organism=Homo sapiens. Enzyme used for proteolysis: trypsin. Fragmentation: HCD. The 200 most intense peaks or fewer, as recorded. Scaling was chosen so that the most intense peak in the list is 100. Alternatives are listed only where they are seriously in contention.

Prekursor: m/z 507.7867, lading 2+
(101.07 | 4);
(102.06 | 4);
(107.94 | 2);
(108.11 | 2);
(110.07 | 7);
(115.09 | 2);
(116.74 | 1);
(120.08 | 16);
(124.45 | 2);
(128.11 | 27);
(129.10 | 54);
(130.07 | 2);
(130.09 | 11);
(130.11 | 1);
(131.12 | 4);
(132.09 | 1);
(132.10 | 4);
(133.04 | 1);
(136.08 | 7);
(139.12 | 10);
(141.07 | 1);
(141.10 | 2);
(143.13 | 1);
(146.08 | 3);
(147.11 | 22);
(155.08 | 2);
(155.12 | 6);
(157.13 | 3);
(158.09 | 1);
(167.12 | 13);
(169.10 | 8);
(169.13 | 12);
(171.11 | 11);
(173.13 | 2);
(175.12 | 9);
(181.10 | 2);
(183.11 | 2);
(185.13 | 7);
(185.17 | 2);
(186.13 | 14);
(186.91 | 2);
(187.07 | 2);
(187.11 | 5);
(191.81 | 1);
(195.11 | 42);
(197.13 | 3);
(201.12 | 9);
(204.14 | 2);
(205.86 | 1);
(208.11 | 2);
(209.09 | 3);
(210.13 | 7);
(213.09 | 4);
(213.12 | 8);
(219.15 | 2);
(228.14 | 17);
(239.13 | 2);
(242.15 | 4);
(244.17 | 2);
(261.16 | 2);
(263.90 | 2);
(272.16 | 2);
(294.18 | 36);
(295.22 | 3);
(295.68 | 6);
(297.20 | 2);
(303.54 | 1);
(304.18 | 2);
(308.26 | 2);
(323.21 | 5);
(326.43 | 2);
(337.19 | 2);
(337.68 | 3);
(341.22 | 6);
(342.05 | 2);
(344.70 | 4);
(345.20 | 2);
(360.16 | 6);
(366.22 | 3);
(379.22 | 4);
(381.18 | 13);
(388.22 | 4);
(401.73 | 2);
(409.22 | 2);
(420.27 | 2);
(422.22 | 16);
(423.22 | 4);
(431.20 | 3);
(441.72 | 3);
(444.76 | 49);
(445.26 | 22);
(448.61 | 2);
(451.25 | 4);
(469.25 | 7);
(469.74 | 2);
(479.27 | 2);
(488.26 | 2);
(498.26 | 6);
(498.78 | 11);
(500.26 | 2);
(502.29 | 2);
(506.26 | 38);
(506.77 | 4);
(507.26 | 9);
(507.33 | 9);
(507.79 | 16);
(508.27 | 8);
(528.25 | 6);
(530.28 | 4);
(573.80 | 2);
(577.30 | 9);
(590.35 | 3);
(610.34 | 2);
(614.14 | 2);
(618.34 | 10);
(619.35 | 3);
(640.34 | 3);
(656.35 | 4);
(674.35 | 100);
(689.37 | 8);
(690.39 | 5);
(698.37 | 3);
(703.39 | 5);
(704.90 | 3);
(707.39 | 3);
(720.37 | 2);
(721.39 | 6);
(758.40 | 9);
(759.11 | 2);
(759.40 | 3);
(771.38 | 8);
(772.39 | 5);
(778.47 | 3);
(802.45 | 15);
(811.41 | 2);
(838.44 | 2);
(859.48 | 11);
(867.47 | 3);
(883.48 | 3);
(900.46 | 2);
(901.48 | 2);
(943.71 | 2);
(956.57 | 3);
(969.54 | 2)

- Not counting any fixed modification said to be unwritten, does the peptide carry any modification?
  Yes, namely acetylation on the N-terminus.

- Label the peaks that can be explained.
  147.11 = y1 +K; 294.18 = y2 +F; 409.22 = y3 +D; 577.30 = y5 +AP; 674.35 = y6 +P; 337.68 = y6++; 802.45 = y7 +K; 401.73 = y7++; 859.48 = y8 +G; 213.12 = b2 +[+42.0106]-IG; 341.22 = b3 +K; 721.39 = b7; 129.10 = y1-H2O; 130.09 = y1-NH3; 488.26 = y4-H2O; 656.35 = y6-H2O; 195.11 = b2-H2O; 323.21 = b3-H2O; 420.27 = b4-H2O; 128.11 = a1; 185.13 = a2; 498.78 = p-H2O++; 507.79 = p++; 141.10 = internal PA-CO; 169.10 = internal PA; 186.13 = internal GK; 213.09 = internal PD; 297.20 = internal KPA; 360.16 = internal PDF; 381.18 = internal PAPD; 431.20 = internal APDF; 528.25 = internal PAPDF; 120.08 = F immonium; 130.11 = y1-H2O 13C

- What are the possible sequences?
  [+42.0106]-IGKPAPDFK
Reliability: firm, 99%

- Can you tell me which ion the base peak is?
  m/z 674.35 is identified as y6, representing the last 6 residues (PAPDFK), charge 1+.